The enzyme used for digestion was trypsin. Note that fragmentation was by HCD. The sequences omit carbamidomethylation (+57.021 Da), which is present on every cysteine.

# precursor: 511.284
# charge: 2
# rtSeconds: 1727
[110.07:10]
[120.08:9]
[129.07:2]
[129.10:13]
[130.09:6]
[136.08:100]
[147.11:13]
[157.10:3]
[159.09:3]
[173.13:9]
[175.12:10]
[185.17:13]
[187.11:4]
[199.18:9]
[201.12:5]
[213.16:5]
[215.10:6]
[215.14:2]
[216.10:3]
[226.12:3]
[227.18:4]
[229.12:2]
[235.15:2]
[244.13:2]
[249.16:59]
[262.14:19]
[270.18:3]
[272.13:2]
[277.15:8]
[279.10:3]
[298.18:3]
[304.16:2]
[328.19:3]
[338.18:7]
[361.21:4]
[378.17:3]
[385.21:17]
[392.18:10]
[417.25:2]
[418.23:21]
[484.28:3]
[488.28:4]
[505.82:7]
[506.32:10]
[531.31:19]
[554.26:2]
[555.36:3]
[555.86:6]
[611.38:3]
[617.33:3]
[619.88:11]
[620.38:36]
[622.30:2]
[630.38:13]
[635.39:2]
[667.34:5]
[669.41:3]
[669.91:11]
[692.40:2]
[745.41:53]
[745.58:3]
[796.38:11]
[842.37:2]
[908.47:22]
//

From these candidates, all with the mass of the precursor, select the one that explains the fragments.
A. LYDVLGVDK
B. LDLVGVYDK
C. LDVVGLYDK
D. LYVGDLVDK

It's A: LYDVLGVDK. How many b and y ions does each candidate match? 10 for A, 4 for B, 6 for C and 6 for D.

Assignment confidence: very strong
Identified fragments: 129.10 [y1-18], 130.09 [y1-17], 136.08 [imm(Y)], 147.11 [y1], 157.10 [internal GV], 185.17 [internal VL-28], 187.11 [internal DV-28], 213.16 [internal VL], 215.10 [internal DV], 244.13 [y2-18], 249.16 [a2], 262.14 [y2], 270.18 [internal VLG], 272.13 [internal GVD], 277.15 [b2], 279.10 [internal YD], 328.19 [internal DVL], 361.21 [y3], 378.17 [internal YDV], 385.21 [internal DVLG], 392.18 [b3], 418.23 [y4], 531.31 [y5], 630.38 [y6], 745.41 [y7], 908.47 [y8]